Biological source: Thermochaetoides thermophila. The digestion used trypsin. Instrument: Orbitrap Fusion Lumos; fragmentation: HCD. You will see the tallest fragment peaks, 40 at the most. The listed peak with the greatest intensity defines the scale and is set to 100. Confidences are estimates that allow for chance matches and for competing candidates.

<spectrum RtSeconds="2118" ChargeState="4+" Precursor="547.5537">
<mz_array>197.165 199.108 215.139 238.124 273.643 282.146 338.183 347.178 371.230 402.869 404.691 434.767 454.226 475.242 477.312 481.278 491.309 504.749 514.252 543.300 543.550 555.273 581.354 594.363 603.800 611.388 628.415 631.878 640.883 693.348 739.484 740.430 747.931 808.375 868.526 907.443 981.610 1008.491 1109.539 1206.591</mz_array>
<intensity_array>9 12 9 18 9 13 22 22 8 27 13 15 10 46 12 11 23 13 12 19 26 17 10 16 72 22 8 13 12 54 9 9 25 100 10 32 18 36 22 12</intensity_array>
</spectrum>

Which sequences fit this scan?
* KLQQLKELPTTVDFAHYR - 0.99

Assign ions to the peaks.
int(PT) = 199.108; y3^2 = 238.124; y4^2 = 273.643; y2 = 338.183; y5^2 = 347.178; int(LKE) = 371.230; y10^3 = 402.869; y6^2 = 404.691; b7^2 = 434.767; y7^2 = 454.226; y3 = 475.242; b4-NH3 = 481.278; b8^2 = 491.309; y8^2 = 504.749; int(PTTVD) = 514.252; p-NH3^4 = 543.300; p-NH3^4 13C = 543.550; y9^2 = 555.273; b10-H2O^2 = 581.354; b5-NH3 = 594.363; y10^2 = 603.800; b5 = 611.388; b11-H2O^2 = 631.878; b11^2 = 640.883; y5 = 693.348; b6 = 739.484; b13^2 = 747.931; y6 = 808.375; b7 = 868.526; y7 = 907.443; b8 = 981.610; y8 = 1008.491; y9 = 1109.539; y10 = 1206.591